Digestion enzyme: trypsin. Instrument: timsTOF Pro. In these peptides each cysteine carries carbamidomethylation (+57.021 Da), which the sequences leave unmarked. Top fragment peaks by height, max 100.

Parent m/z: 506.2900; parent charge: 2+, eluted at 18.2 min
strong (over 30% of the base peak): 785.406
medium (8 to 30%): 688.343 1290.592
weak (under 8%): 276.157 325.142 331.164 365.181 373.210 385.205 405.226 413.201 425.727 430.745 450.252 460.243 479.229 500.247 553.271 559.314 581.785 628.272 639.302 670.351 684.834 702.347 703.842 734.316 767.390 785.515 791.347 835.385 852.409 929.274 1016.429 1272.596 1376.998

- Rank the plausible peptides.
  LIPEVSPEK
Confidence: high
Alternatives: none in contention

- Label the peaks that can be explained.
    276.157 y2+
  373.210 y3+
  460.243 y4+
  559.314 y5+
  785.406 y7+
  670.351 y6-H2O+
  767.390 y7-H2O+
  639.302 int(PEVSPE)

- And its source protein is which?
  2-oxoglutarate dehydrogenase, mitochondrial (L914_16211, W2MLJ0), residues 907 to 915 (other genes whose proteins hold it: 1).

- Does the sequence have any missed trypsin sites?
  No site was missed.

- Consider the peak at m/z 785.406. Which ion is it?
  m/z 785.406 is assigned as y7+, that is, the last 7 residues (PEVSPEK), charge 1+.

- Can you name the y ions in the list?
  y2, y3, y4, y5 and y7.